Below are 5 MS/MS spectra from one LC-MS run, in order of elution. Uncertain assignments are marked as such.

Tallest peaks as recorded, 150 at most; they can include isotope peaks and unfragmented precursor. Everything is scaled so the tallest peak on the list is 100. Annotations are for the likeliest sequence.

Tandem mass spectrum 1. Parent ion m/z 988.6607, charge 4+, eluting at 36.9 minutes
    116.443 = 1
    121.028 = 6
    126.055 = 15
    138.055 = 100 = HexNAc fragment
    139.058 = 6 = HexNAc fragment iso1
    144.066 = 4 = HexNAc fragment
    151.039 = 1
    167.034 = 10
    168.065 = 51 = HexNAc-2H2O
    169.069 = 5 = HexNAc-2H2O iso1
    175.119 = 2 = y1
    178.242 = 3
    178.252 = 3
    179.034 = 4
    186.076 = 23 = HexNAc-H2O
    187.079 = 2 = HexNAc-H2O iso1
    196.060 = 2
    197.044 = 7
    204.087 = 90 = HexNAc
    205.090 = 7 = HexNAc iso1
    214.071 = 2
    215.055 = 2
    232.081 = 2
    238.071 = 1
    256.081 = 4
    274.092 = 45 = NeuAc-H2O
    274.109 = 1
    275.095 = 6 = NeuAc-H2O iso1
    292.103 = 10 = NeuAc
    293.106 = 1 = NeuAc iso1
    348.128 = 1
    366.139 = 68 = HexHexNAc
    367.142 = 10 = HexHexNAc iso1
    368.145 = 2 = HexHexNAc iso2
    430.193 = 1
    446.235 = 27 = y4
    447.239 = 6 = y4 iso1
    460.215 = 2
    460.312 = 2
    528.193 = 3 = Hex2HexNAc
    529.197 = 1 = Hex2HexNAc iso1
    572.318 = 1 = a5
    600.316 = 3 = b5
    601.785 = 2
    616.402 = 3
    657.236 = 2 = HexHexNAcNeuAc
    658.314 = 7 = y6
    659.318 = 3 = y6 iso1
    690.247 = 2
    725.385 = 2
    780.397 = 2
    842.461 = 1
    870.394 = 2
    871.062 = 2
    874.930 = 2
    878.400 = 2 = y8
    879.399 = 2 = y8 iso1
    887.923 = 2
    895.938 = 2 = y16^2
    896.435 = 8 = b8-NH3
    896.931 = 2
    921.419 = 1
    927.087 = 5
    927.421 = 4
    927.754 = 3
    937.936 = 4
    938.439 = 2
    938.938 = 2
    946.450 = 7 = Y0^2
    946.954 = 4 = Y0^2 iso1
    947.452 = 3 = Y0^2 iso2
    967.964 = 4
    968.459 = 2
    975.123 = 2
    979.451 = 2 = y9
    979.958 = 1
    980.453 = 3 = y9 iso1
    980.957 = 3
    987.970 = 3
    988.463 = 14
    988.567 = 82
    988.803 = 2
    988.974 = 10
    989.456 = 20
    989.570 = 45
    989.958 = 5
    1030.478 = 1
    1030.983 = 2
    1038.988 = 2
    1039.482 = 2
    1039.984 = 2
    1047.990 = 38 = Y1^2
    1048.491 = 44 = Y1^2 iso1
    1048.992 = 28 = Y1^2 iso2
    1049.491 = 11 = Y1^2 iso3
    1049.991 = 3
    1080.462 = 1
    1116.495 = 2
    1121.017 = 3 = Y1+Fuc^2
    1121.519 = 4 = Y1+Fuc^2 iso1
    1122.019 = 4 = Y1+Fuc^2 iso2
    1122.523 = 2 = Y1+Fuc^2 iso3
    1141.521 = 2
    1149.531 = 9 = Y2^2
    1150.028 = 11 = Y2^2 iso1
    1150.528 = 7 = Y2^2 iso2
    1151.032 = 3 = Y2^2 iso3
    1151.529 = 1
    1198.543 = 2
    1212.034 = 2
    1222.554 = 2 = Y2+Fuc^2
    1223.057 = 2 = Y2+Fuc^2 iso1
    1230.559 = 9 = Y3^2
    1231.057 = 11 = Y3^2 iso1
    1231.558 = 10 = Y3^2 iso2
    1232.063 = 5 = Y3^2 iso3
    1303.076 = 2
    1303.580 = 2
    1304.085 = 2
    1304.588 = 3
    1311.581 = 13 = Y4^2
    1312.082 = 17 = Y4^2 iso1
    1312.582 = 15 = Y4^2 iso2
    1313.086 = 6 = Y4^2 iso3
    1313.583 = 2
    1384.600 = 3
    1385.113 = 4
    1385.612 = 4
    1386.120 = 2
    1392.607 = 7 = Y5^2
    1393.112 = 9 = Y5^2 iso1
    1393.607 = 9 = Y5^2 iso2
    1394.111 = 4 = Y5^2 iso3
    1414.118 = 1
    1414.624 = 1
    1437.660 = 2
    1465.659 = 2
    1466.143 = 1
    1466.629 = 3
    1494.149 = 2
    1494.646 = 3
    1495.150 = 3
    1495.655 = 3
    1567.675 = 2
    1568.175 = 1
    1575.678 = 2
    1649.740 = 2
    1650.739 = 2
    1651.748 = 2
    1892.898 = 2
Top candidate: TVYVHAN[Glycan:HexNAc4Hex5Fuc1NeuAc1]QTGYPDPSSR
Posterior probability: 90%

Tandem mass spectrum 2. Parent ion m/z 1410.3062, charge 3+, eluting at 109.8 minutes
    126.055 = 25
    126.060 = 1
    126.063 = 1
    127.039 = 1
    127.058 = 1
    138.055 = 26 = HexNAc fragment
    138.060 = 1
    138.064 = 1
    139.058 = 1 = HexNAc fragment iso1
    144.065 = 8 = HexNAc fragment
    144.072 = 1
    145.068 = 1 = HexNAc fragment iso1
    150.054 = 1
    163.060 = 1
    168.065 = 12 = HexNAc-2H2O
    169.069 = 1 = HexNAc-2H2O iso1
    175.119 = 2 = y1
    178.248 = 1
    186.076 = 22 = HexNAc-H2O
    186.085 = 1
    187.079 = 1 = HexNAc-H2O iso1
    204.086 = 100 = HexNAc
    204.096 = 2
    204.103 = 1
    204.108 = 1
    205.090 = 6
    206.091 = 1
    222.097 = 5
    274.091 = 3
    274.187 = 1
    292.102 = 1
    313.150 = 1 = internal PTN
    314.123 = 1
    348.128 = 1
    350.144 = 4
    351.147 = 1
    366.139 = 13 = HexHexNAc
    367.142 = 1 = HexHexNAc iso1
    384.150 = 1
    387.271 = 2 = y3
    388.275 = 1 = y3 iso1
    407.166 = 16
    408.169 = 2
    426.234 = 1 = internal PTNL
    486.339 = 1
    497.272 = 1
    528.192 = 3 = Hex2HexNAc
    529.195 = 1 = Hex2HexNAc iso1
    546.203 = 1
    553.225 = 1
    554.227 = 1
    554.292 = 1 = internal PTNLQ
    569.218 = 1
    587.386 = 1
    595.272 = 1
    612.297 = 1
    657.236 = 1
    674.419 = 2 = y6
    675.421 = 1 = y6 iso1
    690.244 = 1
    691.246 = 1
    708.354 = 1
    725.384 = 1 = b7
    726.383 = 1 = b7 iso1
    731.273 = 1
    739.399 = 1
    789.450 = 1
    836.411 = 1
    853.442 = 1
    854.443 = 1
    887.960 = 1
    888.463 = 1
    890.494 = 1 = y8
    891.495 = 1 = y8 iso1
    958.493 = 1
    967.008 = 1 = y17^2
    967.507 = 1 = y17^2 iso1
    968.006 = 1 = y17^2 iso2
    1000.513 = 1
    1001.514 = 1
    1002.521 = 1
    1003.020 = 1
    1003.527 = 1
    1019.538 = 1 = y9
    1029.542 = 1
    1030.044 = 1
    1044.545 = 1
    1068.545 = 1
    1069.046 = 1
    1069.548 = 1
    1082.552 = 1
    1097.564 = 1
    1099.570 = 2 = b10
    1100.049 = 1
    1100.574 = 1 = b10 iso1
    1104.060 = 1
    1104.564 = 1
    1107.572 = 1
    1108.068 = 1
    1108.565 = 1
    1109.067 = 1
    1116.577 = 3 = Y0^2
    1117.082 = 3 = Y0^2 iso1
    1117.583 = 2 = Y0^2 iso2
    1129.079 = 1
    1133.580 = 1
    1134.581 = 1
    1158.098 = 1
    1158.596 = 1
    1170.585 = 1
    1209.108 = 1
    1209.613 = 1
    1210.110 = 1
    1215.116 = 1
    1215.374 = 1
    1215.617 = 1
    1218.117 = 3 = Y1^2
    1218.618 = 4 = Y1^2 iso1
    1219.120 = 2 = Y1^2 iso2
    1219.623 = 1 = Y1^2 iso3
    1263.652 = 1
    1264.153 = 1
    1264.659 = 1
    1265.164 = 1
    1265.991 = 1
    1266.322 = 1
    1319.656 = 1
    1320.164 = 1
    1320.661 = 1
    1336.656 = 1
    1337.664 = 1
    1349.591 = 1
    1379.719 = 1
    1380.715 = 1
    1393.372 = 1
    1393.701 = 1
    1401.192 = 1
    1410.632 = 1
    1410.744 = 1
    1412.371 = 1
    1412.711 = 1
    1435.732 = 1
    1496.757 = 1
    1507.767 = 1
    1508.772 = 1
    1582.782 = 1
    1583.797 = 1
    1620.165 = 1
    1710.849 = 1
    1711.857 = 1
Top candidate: LDAPTNLQFVNETDSTVLVR with an N-glycan of about 1997 Da, composition not settled
Posterior probability: 90%

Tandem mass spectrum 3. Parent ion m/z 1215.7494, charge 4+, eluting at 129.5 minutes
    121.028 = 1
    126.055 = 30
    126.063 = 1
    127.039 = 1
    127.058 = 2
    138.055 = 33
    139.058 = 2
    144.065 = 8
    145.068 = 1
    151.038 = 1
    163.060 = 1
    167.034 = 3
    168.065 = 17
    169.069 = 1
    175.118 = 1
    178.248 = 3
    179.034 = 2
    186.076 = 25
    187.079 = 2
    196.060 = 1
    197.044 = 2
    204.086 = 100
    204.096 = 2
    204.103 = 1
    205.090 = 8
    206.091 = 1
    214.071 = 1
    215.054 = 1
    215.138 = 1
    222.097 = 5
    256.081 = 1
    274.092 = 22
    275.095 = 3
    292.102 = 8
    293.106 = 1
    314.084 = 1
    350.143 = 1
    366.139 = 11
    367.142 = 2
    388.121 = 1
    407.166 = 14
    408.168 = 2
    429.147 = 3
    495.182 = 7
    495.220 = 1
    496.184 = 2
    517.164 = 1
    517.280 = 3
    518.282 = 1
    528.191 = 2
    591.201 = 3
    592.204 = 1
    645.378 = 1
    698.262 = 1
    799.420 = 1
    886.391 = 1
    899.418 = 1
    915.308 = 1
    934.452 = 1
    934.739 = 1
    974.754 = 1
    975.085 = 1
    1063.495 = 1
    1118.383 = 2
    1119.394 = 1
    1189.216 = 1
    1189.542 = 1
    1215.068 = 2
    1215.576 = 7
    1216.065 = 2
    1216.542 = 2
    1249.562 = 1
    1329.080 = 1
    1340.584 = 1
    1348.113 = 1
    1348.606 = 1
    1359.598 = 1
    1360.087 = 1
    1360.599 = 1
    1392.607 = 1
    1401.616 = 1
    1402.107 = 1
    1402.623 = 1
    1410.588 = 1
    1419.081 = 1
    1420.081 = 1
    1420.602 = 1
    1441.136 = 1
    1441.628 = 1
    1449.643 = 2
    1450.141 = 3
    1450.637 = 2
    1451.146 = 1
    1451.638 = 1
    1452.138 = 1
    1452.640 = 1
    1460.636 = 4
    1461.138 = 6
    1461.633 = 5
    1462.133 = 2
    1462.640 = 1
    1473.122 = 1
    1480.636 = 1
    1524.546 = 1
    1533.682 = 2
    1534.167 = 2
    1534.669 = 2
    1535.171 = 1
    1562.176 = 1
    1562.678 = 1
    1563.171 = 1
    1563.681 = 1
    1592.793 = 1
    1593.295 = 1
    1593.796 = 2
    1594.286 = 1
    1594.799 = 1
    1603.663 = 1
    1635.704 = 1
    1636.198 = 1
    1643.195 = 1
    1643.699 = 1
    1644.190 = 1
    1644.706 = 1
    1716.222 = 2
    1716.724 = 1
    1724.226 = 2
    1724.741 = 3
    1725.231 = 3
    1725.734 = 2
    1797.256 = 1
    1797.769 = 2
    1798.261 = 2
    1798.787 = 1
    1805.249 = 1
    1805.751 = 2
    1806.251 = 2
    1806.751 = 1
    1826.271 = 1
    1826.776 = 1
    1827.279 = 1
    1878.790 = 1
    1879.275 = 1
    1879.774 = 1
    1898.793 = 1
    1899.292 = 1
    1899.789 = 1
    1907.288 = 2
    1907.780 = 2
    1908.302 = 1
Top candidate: no peptide assigned

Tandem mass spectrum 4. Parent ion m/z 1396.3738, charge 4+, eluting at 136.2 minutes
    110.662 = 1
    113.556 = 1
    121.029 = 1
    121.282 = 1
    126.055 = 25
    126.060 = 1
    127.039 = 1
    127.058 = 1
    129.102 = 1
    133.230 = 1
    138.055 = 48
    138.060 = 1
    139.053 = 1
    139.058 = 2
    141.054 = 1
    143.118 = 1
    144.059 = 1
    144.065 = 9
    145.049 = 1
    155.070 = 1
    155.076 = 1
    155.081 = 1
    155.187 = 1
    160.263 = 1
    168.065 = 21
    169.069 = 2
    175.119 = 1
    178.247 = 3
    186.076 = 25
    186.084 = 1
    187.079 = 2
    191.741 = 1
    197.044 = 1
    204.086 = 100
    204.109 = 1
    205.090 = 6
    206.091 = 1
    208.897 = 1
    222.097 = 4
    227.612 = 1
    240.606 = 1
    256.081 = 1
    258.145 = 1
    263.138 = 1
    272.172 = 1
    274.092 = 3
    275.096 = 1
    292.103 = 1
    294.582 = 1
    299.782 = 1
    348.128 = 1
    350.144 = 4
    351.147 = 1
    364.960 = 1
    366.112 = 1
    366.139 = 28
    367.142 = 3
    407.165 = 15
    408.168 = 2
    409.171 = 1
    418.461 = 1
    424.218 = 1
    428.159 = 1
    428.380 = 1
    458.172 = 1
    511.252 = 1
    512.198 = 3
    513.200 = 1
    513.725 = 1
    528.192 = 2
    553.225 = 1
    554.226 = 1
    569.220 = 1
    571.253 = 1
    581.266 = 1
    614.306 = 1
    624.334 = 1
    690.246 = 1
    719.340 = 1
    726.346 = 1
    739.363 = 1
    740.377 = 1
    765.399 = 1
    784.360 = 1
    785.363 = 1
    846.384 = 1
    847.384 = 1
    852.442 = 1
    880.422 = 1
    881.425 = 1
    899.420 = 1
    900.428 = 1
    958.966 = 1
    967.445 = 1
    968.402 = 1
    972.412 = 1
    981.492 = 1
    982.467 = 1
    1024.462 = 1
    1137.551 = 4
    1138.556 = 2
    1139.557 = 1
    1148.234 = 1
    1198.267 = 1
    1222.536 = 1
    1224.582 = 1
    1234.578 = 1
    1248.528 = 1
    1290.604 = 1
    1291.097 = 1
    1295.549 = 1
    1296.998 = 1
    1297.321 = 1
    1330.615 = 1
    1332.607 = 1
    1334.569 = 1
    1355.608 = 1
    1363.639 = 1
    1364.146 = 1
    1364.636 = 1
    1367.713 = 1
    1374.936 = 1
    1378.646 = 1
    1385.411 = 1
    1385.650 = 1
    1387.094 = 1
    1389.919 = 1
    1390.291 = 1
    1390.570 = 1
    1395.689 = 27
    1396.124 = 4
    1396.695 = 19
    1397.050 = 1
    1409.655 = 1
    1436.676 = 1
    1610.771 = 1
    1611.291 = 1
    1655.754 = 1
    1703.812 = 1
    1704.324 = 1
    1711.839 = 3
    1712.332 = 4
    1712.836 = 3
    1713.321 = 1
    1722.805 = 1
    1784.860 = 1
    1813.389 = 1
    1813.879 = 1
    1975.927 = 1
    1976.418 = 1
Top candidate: unidentified

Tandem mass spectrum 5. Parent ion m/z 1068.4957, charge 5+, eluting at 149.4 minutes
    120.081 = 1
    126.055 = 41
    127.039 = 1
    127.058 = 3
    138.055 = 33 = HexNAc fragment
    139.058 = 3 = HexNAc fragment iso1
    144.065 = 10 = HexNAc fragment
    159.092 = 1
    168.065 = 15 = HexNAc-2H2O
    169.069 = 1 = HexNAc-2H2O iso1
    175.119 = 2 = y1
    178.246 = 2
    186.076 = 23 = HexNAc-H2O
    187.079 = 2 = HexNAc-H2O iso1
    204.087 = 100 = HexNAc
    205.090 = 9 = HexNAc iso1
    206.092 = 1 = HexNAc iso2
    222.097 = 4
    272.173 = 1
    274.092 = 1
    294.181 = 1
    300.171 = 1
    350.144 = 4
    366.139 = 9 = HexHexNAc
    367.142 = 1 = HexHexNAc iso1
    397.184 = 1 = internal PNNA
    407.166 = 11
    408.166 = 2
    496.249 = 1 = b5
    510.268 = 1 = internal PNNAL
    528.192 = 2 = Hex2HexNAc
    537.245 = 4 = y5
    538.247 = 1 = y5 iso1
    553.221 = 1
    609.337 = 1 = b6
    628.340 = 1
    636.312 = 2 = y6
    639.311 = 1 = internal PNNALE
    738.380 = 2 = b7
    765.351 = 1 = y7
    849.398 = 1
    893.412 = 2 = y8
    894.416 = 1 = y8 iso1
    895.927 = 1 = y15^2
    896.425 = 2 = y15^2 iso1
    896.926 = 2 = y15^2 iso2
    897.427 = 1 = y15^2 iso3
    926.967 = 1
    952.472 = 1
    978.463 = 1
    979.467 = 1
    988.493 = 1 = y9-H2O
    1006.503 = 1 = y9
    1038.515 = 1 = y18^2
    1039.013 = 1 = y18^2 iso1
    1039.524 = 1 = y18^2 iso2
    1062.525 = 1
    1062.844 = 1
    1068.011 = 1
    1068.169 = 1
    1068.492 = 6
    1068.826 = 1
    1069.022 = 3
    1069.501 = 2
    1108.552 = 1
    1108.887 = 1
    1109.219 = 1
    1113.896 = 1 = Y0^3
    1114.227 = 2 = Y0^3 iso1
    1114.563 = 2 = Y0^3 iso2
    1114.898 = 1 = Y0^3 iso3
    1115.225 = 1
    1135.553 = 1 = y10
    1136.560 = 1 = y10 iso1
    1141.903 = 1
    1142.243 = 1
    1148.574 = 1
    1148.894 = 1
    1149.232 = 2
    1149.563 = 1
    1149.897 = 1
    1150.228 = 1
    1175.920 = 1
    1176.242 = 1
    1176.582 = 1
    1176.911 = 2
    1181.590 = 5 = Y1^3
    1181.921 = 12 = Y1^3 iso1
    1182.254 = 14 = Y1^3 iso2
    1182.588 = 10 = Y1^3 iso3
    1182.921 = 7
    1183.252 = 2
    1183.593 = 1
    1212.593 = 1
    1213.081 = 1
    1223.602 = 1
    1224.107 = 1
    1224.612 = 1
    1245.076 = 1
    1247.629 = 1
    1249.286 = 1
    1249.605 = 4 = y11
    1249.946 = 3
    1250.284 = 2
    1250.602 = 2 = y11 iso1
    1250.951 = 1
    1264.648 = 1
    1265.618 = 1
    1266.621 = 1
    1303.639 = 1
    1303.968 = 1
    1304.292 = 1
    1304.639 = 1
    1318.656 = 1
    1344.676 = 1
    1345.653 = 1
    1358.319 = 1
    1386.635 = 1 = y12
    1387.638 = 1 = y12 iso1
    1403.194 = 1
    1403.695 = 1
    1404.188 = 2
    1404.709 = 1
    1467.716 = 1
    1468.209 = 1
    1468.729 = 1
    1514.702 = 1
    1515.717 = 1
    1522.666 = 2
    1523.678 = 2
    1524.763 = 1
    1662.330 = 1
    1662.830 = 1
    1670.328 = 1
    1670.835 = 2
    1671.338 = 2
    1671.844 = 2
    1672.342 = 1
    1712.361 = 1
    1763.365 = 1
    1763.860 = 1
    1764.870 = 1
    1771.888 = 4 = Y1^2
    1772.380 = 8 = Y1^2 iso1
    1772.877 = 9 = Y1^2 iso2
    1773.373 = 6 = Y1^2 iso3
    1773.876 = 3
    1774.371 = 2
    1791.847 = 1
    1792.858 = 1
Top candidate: VPNNALEGLENLTALYLQHNEIQEVGSSMR plus an N-glycan near 1997 Da; its composition is open, taking the precursor as the M+2 isotope peak
Posterior probability: 90%

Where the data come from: The biological source of the sample is Homo sapiens. Sample conditions: material: intervertebral disc; extract: 4M guanidine hydrochloride extract, tryptic peptides; fraction: high pH reversed-phase fraction 2. Protein digestion was performed with trypsin. The spectra come from Orbitrap Fusion Lumos, and fragmentation was by HCD.